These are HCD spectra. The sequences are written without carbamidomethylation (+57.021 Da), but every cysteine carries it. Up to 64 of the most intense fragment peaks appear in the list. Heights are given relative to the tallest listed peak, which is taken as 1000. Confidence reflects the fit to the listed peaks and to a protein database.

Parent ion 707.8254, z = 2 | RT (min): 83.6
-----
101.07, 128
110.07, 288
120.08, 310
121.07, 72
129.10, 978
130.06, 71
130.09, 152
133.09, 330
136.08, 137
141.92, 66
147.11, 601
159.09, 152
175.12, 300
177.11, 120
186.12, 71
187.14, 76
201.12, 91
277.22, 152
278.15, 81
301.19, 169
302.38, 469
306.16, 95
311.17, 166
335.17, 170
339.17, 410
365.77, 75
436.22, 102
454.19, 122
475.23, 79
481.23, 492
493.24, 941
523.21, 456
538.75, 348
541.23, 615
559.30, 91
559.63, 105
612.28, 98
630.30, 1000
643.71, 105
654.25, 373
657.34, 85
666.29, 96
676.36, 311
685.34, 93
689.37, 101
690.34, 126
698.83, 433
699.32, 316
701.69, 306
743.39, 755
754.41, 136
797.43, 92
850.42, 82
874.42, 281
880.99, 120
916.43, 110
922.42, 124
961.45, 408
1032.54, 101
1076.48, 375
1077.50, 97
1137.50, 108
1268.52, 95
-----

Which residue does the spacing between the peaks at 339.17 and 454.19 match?
They sit 115.02 apart, and that matches aspartate (D) (residue mass 115.03).

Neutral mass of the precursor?
A neutral mass of 1413.636 Da follows from (m/z − 1.00728) × 2.

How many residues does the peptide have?
Its length is 13 residues.

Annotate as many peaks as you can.
mz,ion
147.11,y1
278.15,y2
335.17,y3
436.22,y4
493.24,y5
630.30,y6
743.39,y7
874.42,y8
961.45,y9
481.23,y9++
1076.48,y10
538.75,y10++
339.17,b3
454.19,b4
541.23,b5
922.42,b8
1137.50,b11
129.10,y1-H2O
130.09,y1-NH3
475.23,y5-H2O
523.21,b5-H2O
654.25,b6-H2O
311.17,a3
698.83,parent-H2O++
699.32,parent-NH3++
101.07,immonium Q
110.07,immonium H

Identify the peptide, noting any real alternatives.
1. [-17.0265]-QNLDSMLHGTGMK (prob. 0.99)

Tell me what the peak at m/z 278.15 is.
The peak at m/z 278.15 comes from y2, that is, the last 2 residues (MK), charge 1+.

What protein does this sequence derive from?
Bone morphogenetic protein receptor type-1A (BMPR1A, P36894), residues 24 to 36.

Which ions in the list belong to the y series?
y1, y2, y3, y4, y5, y6, y7, y8, y9 and y10.

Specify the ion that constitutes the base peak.
m/z: 630.30 | Ion: y6 | Description: the last 6 residues (HGTGMK), charge 1+